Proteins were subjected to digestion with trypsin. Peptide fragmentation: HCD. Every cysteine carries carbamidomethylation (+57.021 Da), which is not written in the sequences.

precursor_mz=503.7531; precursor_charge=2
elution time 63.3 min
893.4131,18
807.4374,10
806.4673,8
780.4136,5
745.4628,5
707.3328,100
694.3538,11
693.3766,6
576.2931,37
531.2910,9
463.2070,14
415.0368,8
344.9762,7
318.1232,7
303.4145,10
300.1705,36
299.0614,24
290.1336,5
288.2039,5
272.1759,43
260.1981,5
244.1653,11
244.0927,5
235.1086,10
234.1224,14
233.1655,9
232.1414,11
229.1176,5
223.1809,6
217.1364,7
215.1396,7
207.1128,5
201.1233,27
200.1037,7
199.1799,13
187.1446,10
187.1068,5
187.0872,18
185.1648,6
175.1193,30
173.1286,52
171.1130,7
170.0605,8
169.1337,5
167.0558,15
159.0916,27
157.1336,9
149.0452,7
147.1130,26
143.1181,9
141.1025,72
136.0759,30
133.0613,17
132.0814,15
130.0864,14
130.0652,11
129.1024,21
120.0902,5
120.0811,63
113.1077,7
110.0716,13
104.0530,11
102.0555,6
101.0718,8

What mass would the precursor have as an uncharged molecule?
The neutral mass is 1005.492 Da, from (m/z − 1.00728) × 2.

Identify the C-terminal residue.
Arginine, written R.

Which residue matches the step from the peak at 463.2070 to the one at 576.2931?
Observed 113.0861, residue mass 113.0841, matched to leucine or isoleucine (L/I).

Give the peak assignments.
y1 +R at 175.1193 | y3 +QC at 463.2070 | y4 +L at 576.2931 | y5 +M at 707.3328 | y6 +W at 893.4131 | b2 +LW at 300.1705 | y2-NH3 at 318.1232 | a2 at 272.1759 | imm(Q) at 101.0718 | imm(M) at 104.0530 | imm(W) at 159.0916

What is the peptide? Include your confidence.
LWMLQCR
Match probability: 0.99